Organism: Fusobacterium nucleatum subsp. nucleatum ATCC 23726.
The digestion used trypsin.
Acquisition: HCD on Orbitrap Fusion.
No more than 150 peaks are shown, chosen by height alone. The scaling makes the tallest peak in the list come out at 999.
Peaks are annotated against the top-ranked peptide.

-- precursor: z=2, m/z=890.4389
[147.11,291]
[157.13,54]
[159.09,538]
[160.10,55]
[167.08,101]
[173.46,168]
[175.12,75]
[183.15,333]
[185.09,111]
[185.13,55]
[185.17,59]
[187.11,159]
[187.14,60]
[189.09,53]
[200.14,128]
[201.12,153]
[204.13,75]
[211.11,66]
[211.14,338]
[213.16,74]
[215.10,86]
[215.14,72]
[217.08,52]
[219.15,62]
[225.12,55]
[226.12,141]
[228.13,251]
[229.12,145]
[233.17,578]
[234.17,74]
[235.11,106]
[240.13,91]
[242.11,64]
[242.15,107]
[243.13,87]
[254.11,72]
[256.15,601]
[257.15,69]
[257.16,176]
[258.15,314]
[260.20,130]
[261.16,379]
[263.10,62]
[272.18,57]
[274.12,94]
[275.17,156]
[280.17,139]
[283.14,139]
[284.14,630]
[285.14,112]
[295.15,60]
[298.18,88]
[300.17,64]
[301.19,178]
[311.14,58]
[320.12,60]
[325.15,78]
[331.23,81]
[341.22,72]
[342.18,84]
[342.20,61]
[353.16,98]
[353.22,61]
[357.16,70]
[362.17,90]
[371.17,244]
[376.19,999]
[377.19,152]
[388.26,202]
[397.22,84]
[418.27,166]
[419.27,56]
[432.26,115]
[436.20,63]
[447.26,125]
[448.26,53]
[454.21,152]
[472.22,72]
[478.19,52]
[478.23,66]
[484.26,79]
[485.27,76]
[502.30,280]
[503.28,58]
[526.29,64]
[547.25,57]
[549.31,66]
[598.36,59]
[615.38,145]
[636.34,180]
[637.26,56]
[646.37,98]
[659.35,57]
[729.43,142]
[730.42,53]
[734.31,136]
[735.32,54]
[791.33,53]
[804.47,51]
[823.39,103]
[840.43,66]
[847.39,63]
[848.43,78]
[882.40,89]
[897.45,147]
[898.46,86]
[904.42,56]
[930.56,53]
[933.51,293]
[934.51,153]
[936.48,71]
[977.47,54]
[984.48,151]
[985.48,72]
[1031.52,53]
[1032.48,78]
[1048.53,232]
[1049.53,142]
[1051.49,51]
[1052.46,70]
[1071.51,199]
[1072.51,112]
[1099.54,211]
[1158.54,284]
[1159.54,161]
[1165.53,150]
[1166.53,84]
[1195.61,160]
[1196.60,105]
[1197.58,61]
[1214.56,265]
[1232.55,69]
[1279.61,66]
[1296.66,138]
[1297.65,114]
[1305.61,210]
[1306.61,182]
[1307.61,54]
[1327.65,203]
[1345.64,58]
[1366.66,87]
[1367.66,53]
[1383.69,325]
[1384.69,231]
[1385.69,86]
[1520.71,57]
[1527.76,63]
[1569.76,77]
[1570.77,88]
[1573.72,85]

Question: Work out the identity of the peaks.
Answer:
m/z 147.11: y1 +K
m/z 260.20: y2 +L
m/z 331.23: y3 +A
m/z 418.27: y4 +S
m/z 549.31: y5 +M
m/z 636.34: y6 +S
m/z 840.43: y8 +GF
m/z 897.45: y9 +G
m/z 984.48: y10 +S
m/z 1071.51: y11 +S
m/z 1158.54: y12 +S
m/z 1305.61: y13 +F
m/z 261.16: b2 +FL
m/z 376.19: b3 +D
m/z 823.39: y8-NH3
m/z 233.17: a2
m/z 362.17: int. DVF
m/z 234.17: a2 13C
m/z 377.19: b3 13C
m/z 419.27: y4 13C
m/z 898.46: y9 13C
m/z 985.48: y10 13C
m/z 1072.51: y11 13C
m/z 1159.54: y12 13C
m/z 1306.61: y13 13C
m/z 1307.61: y13 13C2

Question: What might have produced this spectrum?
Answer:
1. FLDVFSSSGGFSMSALK (99%)